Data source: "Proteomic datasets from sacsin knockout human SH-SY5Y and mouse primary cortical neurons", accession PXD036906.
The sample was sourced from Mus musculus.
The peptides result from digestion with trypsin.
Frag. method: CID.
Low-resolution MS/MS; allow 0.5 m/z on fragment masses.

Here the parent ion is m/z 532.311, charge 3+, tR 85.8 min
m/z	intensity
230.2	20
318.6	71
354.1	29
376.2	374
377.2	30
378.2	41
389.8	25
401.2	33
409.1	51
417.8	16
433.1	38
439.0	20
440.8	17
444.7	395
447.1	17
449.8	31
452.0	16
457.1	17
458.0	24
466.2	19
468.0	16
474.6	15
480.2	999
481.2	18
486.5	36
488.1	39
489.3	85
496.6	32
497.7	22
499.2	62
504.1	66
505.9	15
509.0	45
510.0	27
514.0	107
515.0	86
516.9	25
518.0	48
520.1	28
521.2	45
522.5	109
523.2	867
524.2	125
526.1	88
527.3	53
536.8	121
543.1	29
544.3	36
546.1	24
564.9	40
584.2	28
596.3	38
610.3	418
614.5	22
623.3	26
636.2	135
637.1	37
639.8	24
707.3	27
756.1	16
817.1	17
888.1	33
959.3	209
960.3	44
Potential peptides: {"[TMT6plex]-IC[Carbamidomethyl]WQAAIFK[TMT6plex]": "confident, 98%"}
Mods: a TMT 6/10/11-plex tag on the N-terminus, carbamidomethylation on C2 and a TMT 6/10/11-plex tag on K9
Calculated monoisotopic mass: 1593.9107 Da
Explained intensity: 70%
Backbone bonds with an ion: 5 of 8
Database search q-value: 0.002
Protein match: Phosphatidylinositol 4-kinase alpha (Pi4ka, E9Q3L2)
Residues: 1845-1853
Taxon: Mus musculus
Explained peaks:
354.1	y4^2
376.2	y1
377.2	y1 iso1
389.8	y5^2
409.1	b4^2
444.7	b5^2
480.2	b6^2
523.2	y2
524.2	y2 iso1
526.1	parent-18^3
536.8	b7^2
610.3	b8^2
636.2	y3
637.1	y3 iso1
707.3	y4
959.3	b6
960.3	b6 iso1